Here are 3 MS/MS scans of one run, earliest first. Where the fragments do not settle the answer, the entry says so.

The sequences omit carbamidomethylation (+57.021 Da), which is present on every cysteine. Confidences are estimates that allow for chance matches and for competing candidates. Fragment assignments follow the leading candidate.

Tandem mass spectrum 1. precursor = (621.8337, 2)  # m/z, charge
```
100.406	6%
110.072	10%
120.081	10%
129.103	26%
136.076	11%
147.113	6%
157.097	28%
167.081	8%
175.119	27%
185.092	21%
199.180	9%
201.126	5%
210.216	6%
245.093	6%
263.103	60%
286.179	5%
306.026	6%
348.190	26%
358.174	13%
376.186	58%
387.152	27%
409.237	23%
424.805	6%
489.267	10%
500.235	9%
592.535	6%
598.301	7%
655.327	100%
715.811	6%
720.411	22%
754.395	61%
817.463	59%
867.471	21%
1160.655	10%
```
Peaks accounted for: y1+ +R at 175.119 | y6+ at 598.301 | y7+ +G at 655.327 | y8+ +V at 754.395 | y9+ +L at 867.471 | b2+ +(ac)-YG at 263.103 | b3+ +L at 376.186 | b4+ +L at 489.267 | b2-H2O+ at 245.093 | b3-H2O+ at 358.174 | a3+ at 348.190 | int VG-CO at 129.103 | int VG at 157.097 | imm. H at 110.072 | imm. Y at 136.076
Candidate: (ac)-YGLLVGGAASHR
Confidence in the match: 0.80
Not ruled out: something else (prob. 0.20)

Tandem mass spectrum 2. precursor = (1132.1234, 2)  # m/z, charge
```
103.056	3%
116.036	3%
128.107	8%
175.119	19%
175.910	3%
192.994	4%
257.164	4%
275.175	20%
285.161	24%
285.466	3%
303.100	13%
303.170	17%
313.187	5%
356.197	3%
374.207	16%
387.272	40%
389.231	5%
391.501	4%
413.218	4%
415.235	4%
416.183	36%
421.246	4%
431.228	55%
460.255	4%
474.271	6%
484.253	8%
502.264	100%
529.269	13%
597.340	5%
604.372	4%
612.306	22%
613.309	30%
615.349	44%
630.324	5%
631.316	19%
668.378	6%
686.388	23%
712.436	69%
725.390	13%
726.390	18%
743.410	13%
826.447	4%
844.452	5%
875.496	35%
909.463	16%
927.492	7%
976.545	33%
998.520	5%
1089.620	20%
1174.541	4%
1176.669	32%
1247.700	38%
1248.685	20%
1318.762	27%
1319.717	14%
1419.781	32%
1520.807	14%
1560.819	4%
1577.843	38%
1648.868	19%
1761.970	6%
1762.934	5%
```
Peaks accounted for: y1+ +R at 175.119 | y3+ +LV at 387.272 | y6+ +PLD at 712.436 | y7+ +Y at 875.496 | y8+ +T at 976.545 | y9+ +L at 1089.620 | y10+ +S at 1176.669 | y11+ +A at 1247.700 | y13+ +TA at 1419.781 | y15+ +GT at 1577.843 | b2+ +(ac)-LF at 303.170 | b3+ +A at 374.207 | b4+ +G at 431.228 | b5+ +A at 502.264 | b6+ +L at 615.349 | b7+ +A at 686.388 | b8+ +G at 743.410 | b9+ +T at 844.452 | b17+ at 1648.868 | y2-NH3+ at 257.164 | y15-NH3+ at 1560.819 | b2-H2O+ at 285.161 | b3-H2O+ at 356.197 | b4-H2O+ at 413.218 | b5-H2O+ at 484.253 | b6-H2O+ at 597.340 | b7-H2O+ at 668.378 | b8-H2O+ at 725.390 | b9-H2O+ at 826.447 | b10-H2O+ at 927.492 | b11-H2O+ at 998.520 | a1+ at 128.107 | a2+ at 275.175 | a5+ at 474.271 | int AGAL at 313.187
Candidate: (ac)-LFAGALAGTTAASLTYPLDLVR
Confidence in the match: 0.85
Not ruled out: something else (prob. 0.15)
Theoretical neutral mass: 2262.2260 Da
Protein's organism: Homo sapiens

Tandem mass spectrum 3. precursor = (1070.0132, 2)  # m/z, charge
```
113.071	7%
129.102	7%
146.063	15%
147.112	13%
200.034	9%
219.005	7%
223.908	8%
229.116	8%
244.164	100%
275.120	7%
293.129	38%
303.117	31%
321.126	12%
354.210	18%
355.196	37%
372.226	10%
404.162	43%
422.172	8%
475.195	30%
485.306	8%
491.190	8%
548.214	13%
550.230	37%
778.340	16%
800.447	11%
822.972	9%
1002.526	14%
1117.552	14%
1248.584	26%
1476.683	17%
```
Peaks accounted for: y1+ +K at 147.112 | y2+ +P at 244.164 | y3+ +Q at 372.226 | y4+ +L at 485.306 | y7+ +SDI at 800.447 | y9+ +MA at 1002.526 | y10+ +D at 1117.552 | y11+ +M at 1248.584 | b2+ +(+26)-M(ox)F at 321.126 | b3+ +T at 422.172 | b5+ +AG at 550.230 | b7+ +ID at 778.340 | y1-H2O+ at 129.102 | y3-H2O+ at 354.210 | y3-NH3+ at 355.196 | b2-H2O+ at 303.117 | b3-H2O+ at 404.162 | b4-H2O+ at 475.195 | a1+ at 146.063 | a2+ at 293.129 | int ID at 229.116
Candidate: (+26)-M(ox)FTAGIDLMDMASDILQPK
Confidence in the match: 0.90
Theoretical neutral mass: 2138.0098 Da
Protein's organism: Homo sapiens

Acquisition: This one is from Homo sapiens. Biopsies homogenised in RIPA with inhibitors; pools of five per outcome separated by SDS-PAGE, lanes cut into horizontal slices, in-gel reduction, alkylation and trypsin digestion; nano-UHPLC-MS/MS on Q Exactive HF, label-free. Experimental condition: run type: fraction series; material: kidney cortex biopsy, pooled; fraction: gel slice 17. Digestion: trypsin. Instrument of acquisition: Q Exactive HF.